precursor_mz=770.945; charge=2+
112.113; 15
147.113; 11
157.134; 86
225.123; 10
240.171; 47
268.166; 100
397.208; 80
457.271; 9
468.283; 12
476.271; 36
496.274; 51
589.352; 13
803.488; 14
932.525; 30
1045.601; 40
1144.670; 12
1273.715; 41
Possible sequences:
1. [Delta:H(2)C(2)]-LQEVIETLLSLEK (0.85)
2. other (0.15)
Intensity explained: 83%
Bond coverage: 8 of 12
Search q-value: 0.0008
Protein match: 26S proteasome non-ATPase regulatory subunit 12 (PSMD12, O00232)
Position in protein: 40-52
Protein's organism: Homo sapiens
Precursor neutral mass: 1539.875 Da
Assigned peaks: a_1 at 112.11, y_1 at 147.11, a_2 at 240.17, b_2 at 268.17, b_3 at 397.21, a_4 at 468.28, y_4 at 476.27, b_4 at 496.27, y_5 at 589.35, y_7 at 803.49, y_8 at 932.53, y_9 at 1045.60, y_10 at 1144.67, y_11 at 1273.72

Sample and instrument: Source organism: Homo sapiens. Sample details: strain: HCT116; material: cells; genotype: PSMD6-EGFP-3xFLAG knock-in (homozygous); treatment: formaldehyde cross-linking 0.2%; extract: anti-FLAG pull-down, FLAG peptide elution. Digestion: trypsin. Fragmentation was carried out by HCD, with Q Exactive as the instrument.